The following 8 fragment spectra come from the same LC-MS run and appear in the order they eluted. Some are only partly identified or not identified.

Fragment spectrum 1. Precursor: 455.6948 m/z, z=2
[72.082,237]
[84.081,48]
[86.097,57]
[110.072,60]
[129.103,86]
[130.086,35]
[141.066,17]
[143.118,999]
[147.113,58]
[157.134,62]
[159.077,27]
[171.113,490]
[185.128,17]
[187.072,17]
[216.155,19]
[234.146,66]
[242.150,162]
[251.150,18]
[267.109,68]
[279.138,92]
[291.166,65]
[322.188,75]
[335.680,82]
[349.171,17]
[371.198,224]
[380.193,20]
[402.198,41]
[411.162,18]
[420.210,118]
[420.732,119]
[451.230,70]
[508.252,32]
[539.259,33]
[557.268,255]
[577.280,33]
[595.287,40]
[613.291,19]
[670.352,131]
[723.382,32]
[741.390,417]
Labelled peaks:
84.081: imm(K-NH3)
86.097: imm(L/I)
129.103: y1-H2O+
130.086: y1-NH3+
147.113: y1+
159.077: a2+
187.072: b2+
234.146: y2+
349.171: y3+
577.280: y5+
Match: ADM[Oxidation]DIDSK
Probability correct: 90%
Chemical formula: C35H59N9O17S; Mass error: +0.1 ppm; Protein: Adhesin domain-containing protein (Esi_0024_0144, D8LJ91)
Another precursor seems to contribute: AVALHEGSK (2+, m/z 456.25): b2+ 171.113, b3+ 242.150, y3+ 291.166, y4+ 420.210, y5+ 557.268, y6+ 670.352, y7+ 741.390

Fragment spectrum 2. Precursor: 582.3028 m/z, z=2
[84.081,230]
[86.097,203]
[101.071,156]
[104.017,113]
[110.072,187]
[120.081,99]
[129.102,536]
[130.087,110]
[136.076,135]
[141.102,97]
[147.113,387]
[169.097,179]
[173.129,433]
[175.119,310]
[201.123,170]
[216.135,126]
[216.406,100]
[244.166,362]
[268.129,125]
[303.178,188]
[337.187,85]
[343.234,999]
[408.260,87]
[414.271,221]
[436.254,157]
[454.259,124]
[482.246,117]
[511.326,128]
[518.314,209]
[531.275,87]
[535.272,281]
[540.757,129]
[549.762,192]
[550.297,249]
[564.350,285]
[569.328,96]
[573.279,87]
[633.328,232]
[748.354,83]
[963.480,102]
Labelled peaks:
84.081: imm(K-NH3)
86.097: imm(L/I)
129.102: y1-H2O+
130.087: y1-NH3+
147.113: y1+
173.129: a2+
201.123: b2+
343.234: y3-CH4SO+
482.246: y8++
531.275: b5+
569.328: y5-CH4SO+
633.328: y5+
748.354: y6+
963.480: y8+
Match: SLSKDPEM[Oxidation]LK
Probability correct: 90%
Chemical formula: C49H86N12O18S; Mass error: +0.6 ppm; Protein: NAD(P)-binding domain-containing protein (Esi_0120_0054, D7FIH3)

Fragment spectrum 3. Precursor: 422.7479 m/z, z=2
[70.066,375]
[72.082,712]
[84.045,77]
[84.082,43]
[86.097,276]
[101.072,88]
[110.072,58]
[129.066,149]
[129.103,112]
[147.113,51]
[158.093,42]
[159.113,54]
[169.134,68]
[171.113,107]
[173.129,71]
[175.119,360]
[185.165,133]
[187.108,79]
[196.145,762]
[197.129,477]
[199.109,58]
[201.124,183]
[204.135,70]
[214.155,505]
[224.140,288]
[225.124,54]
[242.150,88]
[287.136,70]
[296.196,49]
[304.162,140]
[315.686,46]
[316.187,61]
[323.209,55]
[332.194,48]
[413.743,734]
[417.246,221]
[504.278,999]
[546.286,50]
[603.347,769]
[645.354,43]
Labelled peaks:
72.082: imm(V)
84.045: imm(E-H2O)
86.097: imm(L/I)
101.072: a1+
158.093: y1-NH3+
159.113: int VS-CO
173.129: int SL-CO
175.119: y1+
187.108: int VS
201.124: int SL
214.155: a2+
224.140: b2-H2O+
225.124: b2-NH3+
242.150: b2+
287.136: y2-NH3+
304.162: y2+
323.209: b3-H2O+
413.743: precursor-H2O++
417.246: y3+
504.278: y4+
603.347: y5+
Match: QIVSLER
Probability correct: 99%
Chemical formula: C36H65N11O12; Mass error: -0.2 ppm; Protein: Similar to vacuolar protein sorting 24 homolog (Esi_0083_0037, D7G7G8)

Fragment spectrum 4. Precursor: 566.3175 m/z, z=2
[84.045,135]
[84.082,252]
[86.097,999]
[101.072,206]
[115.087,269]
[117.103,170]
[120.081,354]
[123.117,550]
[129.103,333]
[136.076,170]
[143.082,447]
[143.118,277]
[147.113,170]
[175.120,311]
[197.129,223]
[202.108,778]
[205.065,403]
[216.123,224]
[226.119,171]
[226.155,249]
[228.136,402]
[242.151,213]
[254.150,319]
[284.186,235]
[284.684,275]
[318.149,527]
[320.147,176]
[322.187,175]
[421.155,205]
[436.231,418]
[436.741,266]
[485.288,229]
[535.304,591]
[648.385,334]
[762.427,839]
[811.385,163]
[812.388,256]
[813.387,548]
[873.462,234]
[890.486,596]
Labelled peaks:
84.045: imm(Q-NH3)
86.097: imm(L/I)
101.072: imm(Q)
115.087: a2+
120.081: imm(F)
143.082: b2+
175.120: y1+
228.136: int VQ
242.151: b3+
322.187: y2+
436.231: y3+
535.304: y4+
648.385: y5+
762.427: y6+
873.462: y7-NH3+
890.486: y7+
Match: AAVQNLVNFR
Probability correct: 99%
Chemical formula: C50H82N16O14; Mass error: +0.7 ppm; Protein: Calcium-dependent protein kinase 2 (PfCDPK2) (CDPK1, D8LG93)

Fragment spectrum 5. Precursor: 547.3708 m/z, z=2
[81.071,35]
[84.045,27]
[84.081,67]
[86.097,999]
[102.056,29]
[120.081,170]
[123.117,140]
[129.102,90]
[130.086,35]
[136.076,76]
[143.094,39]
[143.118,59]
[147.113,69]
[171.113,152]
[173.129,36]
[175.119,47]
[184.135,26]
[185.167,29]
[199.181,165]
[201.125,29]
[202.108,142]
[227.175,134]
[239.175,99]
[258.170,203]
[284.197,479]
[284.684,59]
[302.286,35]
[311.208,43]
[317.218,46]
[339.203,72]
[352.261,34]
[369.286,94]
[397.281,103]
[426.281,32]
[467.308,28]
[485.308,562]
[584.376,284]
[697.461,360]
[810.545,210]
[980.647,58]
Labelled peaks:
84.081: imm(K-NH3)
86.097: imm(L/I)
129.102: y1-H2O+
130.086: y1-NH3+
143.118: a2+
147.113: y1+
171.113: b2+
199.181: int LL-CO
227.175: int LL
284.197: b3+
317.218: y3+
339.203: int PAGL
369.286: a4+
397.281: b4+
485.308: y5+
584.376: y6+
697.461: y7+
810.545: y8+
980.647: y10+
Match: LGLLLVPAGLK
Probability correct: 99%
Chemical formula: C53H96N12O12; Mass error: -0.0 ppm; Protein: acetylornithine transaminase (ACOAT, D7G583)

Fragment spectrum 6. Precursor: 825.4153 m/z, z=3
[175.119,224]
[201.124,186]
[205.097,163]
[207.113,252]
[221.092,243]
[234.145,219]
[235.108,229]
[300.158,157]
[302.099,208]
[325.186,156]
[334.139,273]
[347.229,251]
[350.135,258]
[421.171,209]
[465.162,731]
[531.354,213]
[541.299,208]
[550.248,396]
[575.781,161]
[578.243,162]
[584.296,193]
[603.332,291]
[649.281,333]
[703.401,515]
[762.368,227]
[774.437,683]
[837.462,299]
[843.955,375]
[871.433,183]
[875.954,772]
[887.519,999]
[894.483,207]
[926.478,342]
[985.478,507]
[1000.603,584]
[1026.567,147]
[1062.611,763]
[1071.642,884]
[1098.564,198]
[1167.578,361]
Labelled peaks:
175.119: y1+
205.097: b2+
837.462: y7+
843.955: y15-CH4SO++
875.954: y15++
894.483: y16-CH4SO++
926.478: y16++
1062.611: y9+
Match: FGMSSLTPMAM[Oxidation]ELPKPTIFFGR
Probability correct: 55%
Runners-up: FGMSSLTPM[Oxidation]AMELPKPTIFFGR (35%)
Positional isomers that this scan does not fully resolve.
Protein: ATP-dependent zinc metalloprotease FtsH (ftsH, D1J722)
Another precursor seems to contribute: YGEDIAILAGDALLSK (2+, m/z 824.94): b2+ 221.092, y2+ 234.145, y3+ 347.229, b3+ 350.135, b4+ 465.162, b5+ 578.243, b6+ 649.281, y7+ 703.401, b7+ 762.368, y8+ 774.437, y9+ 887.519, y10+ 1000.603, y11+ 1071.642

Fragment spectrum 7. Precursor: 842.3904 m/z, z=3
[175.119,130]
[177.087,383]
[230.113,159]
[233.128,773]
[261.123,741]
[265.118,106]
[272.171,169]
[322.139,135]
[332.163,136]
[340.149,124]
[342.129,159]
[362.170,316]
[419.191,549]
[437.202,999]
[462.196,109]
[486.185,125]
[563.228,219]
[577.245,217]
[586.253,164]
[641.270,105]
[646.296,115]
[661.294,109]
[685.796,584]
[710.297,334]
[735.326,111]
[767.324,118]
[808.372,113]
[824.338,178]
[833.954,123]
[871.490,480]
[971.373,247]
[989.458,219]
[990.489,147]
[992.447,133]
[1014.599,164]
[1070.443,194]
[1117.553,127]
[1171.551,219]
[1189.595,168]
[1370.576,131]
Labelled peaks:
177.087: y2+
322.139: y3-H2O+
332.163: b3+
340.149: y3+
362.170: int PYT
419.191: y4-H2O+
437.202: y4+
563.228: b5+
646.296: b6-CH4SO+
710.297: b6+
767.324: b7+
824.338: b8+
971.373: b9+
1070.443: b10+
1370.576: b13+
Match: LAM[Oxidation]C[Carbamidomethyl]AFGGM[Oxidation]VTQAVLTNSGFPYTG
Probability correct: 90%
Chemical formula: C110H169N27O35S3; Mass error: +2.3 ppm; Protein: Light harvesting complex protein (LHCP34, D7FWB9)

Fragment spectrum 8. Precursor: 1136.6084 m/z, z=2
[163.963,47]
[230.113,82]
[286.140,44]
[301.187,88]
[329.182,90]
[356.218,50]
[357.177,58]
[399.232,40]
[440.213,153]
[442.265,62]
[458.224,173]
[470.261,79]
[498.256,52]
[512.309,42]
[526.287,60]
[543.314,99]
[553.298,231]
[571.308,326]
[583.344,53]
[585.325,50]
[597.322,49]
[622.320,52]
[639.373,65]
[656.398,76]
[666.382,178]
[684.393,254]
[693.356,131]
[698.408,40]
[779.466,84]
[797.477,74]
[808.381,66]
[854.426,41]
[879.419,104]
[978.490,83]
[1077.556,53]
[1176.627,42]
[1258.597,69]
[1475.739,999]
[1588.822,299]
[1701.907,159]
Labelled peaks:
230.113: b3+
286.140: int GVE
301.187: a4+
329.182: b4+
356.218: int EII
357.177: int AGVE
440.213: b5-H2O+
458.224: b5+
498.256: int PSDVV
543.314: a6+
553.298: b6-H2O+
571.308: b6+
597.322: int PSDVVV
622.320: y6+
656.398: a7+
666.382: b7-H2O+
684.393: b7+
693.356: y7+
779.466: b8-H2O+
797.477: b8+
808.381: y8+
879.419: y9+
978.490: y10+
1077.556: y11+
1176.627: y12+
1475.739: y15+
1588.822: y16+
1701.907: y17+
Match: TAGVEIILPSDVVVADAFAADAK
Probability correct: 99%
Chemical formula: C102H166N24O34; Mass error: +1.1 ppm; Protein: Phosphoglycerate kinase (Esi_0151_0005, D8LFP9)

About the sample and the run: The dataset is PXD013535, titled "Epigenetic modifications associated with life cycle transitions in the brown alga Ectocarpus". Derived from Ectocarpus siliculosus. The sample: strain: Ec32; material: histones from isolated nuclei; extract: acid-extracted histones, SDS-PAGE gel band, protease digest. Protein digestion was performed with trypsin. Recorded with HCD fragmentation (instrument: Q Exactive HF-X).